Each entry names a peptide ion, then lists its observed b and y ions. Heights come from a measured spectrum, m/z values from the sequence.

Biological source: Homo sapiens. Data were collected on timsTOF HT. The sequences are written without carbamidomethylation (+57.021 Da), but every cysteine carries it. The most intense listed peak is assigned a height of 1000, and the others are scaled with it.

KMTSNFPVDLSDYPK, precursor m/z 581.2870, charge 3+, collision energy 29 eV
#1 peak 517.264 / 740 "y9++"
#2 peak 562.265 / 699 "b5"
#3 peak 609.288 / 616 "y5"
#4 peak 691.335 / 1000 "y12++"
#5 peak 709.334 / 534 "b6"
#6 peak 722.372 / 685 "y6"
#7 peak 837.399 / 973 "y7"
#8 peak 1020.482 / 521 "b9"
#9 peak 1033.520 / 630 "y9"

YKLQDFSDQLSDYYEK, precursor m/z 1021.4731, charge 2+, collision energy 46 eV
#1 peak 276.155 / 367 "y2"
#2 peak 292.166 / 438 "b2"
#3 peak 405.250 / 438 "b3"
#4 peak 439.219 / 1000 "y3"
#5 peak 533.308 / 152 "b4"
#6 peak 602.282 / 843 "y4"
#7 peak 648.335 / 633 "b5"
#8 peak 717.309 / 357 "y5"
#9 peak 795.404 / 471 "b6"
#10 peak 804.341 / 286 "y6"
#11 peak 882.436 / 238 "b7"
#12 peak 917.425 / 286 "y7"
#13 peak 997.463 / 367 "b8"
#14 peak 1045.484 / 333 "y8"
#15 peak 1125.521 / 324 "b9"
#16 peak 1160.511 / 190 "y9"
#17 peak 1238.605 / 248 "b10"
#18 peak 1247.543 / 257 "y10"
#19 peak 1394.611 / 343 "y11"
#20 peak 1440.664 / 167 "b12"
#21 peak 1509.638 / 295 "y12"
#22 peak 1603.728 / 133 "b13"
#23 peak 1637.697 / 319 "y13"

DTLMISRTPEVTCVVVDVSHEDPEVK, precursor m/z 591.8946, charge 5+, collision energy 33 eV
#1 peak 246.181 / 279 "y2"
#2 peak 330.166 / 155 "b3"
#3 peak 375.224 / 440 "y3"
#4 peak 409.215 / 167 "b7++"
#5 peak 427.206 / 390 "y7++"
#6 peak 470.722 / 368 "y8++"
#7 peak 472.277 / 997 "y4"
#8 peak 508.266 / 177 "b9++"
#9 peak 520.256 / 282 "y9++"
#10 peak 577.770 / 266 "y10++"
#11 peak 587.304 / 715 "y5"
#12 peak 627.304 / 1000 "y11++"
#13 peak 661.323 / 350 "b6"
#14 peak 672.845 / 211 "b12++"
#15 peak 676.838 / 613 "y12++"
#16 peak 716.346 / 684 "y6"
#17 peak 726.372 / 183 "y13++"
#18 peak 802.395 / 127 "b14++"
#19 peak 806.388 / 102 "y14++"
#20 peak 817.424 / 111 "b7"
#21 peak 851.929 / 291 "b15++"
#22 peak 853.405 / 688 "y7"
#23 peak 856.912 / 310 "y15++"
#24 peak 906.446 / 108 "y16++"
#25 peak 940.437 / 635 "y8"
#26 peak 970.967 / 266 "y17++"
#27 peak 1008.511 / 84 "b18++"
#28 peak 1015.524 / 142 "b9"
#29 peak 1039.505 / 130 "y9"
#30 peak 1144.567 / 102 "b10"
#31 peak 1154.532 / 139 "y10"
#32 peak 1253.601 / 285 "y11"
#33 peak 1352.669 / 84 "y12"

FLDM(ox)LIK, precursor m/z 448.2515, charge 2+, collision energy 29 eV
#1 peak 260.197 / 578 "y2"
#2 peak 261.160 / 281 "b2"
#3 peak 373.281 / 406 "y3"
#4 peak 376.187 / 352 "b3"
#5 peak 520.316 / 617 "y4"
#6 peak 523.222 / 211 "b4"
#7 peak 635.343 / 1000 "y5"
#8 peak 748.427 / 766 "y6"

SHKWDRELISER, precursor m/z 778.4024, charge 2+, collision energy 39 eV
#1 peak 391.194 / 553 "y3"
#2 peak 539.273 / 353 "b4"
#3 peak 617.362 / 1000 "y5"
#4 peak 654.299 / 612 "b5"
#5 peak 746.404 / 718 "y6"
#6 peak 810.401 / 435 "b6"
#7 peak 939.443 / 494 "b7"
#8 peak 1381.686 / 400 "b11"

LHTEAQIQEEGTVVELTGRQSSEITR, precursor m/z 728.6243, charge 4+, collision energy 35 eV
#1 peak 251.150 / 633 "b2"
#2 peak 340.672 / 820 "b6++"
#3 peak 352.198 / 508 "b3"
#4 peak 389.251 / 391 "y3"
#5 peak 397.214 / 719 "b7++"
#6 peak 481.241 / 719 "b4"
#7 peak 517.273 / 367 "y9++"
#8 peak 525.764 / 867 "b9++"
#9 peak 552.278 / 391 "b5"
#10 peak 567.797 / 586 "y10++"
#11 peak 590.286 / 797 "b10++"
#12 peak 605.325 / 391 "y5"
#13 peak 624.339 / 469 "y11++"
#14 peak 680.336 / 977 "b6"
#15 peak 688.860 / 773 "y12++"
#16 peak 692.357 / 453 "y6"
#17 peak 738.394 / 594 "y13++"
#18 peak 787.928 / 484 "y14++"
#19 peak 793.420 / 625 "b7"
#20 peak 820.416 / 289 "y7"
#21 peak 838.452 / 656 "y15++"
#22 peak 866.963 / 633 "y16++"
#23 peak 921.479 / 1000 "b8"
#24 peak 931.484 / 656 "y17++"
#25 peak 996.006 / 953 "y18++"
#26 peak 1050.521 / 281 "b9"
#27 peak 1060.035 / 898 "y19++"

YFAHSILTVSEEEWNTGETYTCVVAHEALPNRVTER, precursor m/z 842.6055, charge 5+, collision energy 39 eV
#1 peak 311.139 / 204 "b2"
#2 peak 382.176 / 196 "b3"
#3 peak 405.209 / 117 "y3"
#4 peak 436.241 / 358 "y7++"
#5 peak 467.245 / 158 "b8++"
#6 peak 492.783 / 177 "y8++"
#7 peak 504.278 / 204 "y4"
#8 peak 516.779 / 185 "b9++"
#9 peak 519.235 / 487 "b4"
#10 peak 528.301 / 362 "y9++"
#11 peak 560.295 / 317 "b10++"
#12 peak 592.823 / 513 "y10++"
#13 peak 606.267 / 400 "b5"
#14 peak 624.817 / 562 "b11++"
#15 peak 660.379 / 189 "y5"
#16 peak 661.352 / 234 "y11++"
#17 peak 689.338 / 468 "b12++"
#18 peak 696.871 / 490 "y12++"
#19 peak 719.351 / 642 "b6"
#20 peak 746.405 / 1000 "y13++"
#21 peak 753.859 / 351 "b13++"
#22 peak 774.422 / 245 "y6"
#23 peak 795.939 / 340 "y14++"
#24 peak 832.435 / 853 "b7"
#25 peak 846.899 / 604 "b14++"
#26 peak 871.474 / 136 "y7"
#27 peak 875.954 / 457 "y15++"
#28 peak 926.478 / 585 "y16++"
#29 peak 933.483 / 729 "b8"
#30 peak 954.444 / 204 "b16++"
#31 peak 1008.010 / 366 "y17++"
#32 peak 1032.551 / 585 "b9"
#33 peak 1055.596 / 117 "y9"
#34 peak 1058.534 / 536 "y18++"
#35 peak 1119.583 / 117 "b10"
#36 peak 1123.055 / 441 "y19++"
#37 peak 1151.566 / 324 "y20++"
#38 peak 1202.090 / 690 "y21++"
#39 peak 1248.626 / 140 "b11"
#40 peak 1259.111 / 396 "y22++"
#41 peak 1352.151 / 226 "y23++"
#42 peak 1377.668 / 355 "b12"
#43 peak 1506.711 / 113 "b13"
#44 peak 1692.790 / 121 "b14"